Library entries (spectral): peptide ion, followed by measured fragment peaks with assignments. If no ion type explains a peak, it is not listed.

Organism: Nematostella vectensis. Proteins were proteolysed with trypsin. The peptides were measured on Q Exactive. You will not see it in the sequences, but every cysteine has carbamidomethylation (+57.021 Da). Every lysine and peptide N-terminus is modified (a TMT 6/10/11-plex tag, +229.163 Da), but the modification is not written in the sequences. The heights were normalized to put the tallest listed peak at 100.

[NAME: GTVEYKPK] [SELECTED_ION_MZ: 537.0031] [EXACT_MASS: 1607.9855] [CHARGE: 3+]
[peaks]
136.07=6% (immonium Y)
230.17=100% (tag ion)
287.19=5% (b1)
376.27=20% (y1)
388.24=7% (b2)
473.33=45% (y2)
616.35=15% (b4)
779.41=7% (b5)
830.58=6% (y3)
993.65=18% (y4)
1108.67=10% (a6)
1122.69=6% (y5)
1136.67=20% (b6)
1221.76=5% (y6)
1322.81=3% (y7)
$$$$
ID confidence: confident, 99%